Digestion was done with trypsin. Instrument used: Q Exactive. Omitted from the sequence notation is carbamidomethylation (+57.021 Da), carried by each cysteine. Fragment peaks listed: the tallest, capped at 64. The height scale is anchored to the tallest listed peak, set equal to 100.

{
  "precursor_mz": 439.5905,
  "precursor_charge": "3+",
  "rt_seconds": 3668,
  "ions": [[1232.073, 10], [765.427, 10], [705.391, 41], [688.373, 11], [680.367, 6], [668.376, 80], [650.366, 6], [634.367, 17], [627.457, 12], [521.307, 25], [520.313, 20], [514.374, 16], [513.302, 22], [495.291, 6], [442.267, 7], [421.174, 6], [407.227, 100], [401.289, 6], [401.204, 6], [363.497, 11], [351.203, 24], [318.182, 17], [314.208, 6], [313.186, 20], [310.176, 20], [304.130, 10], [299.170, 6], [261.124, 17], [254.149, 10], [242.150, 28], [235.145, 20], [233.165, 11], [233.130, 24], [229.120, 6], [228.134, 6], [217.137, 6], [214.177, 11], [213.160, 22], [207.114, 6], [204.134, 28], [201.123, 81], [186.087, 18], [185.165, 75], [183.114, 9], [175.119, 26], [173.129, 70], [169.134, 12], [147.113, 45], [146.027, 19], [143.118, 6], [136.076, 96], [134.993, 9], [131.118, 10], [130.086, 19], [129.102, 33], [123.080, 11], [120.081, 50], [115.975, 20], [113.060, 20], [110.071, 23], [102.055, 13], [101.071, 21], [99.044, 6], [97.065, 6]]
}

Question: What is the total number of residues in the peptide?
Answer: 12 residues.

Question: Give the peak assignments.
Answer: imm(Q) at 101.071; y1-H2O at 129.102; y1-NH3 at 130.086; imm(Y) at 136.076; y1 at 147.113; a2 at 173.129; b2-H2O at 183.114; internal AN at 186.087; b2 at 201.123; internal NL at 228.134; internal PY-CO at 233.130; internal LQ at 242.150; internal PY at 261.124; internal QAV at 299.170; y2 at 310.176; internal LQA at 313.186; b3 at 314.208; y3 at 407.227; b4 at 442.267; b5-H2O at 495.291; b5 at 513.302; y4 at 520.313; y6-NH3 at 688.373; y6 at 705.391

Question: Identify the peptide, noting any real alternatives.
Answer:
1. SLLQAVANLPYK, 99%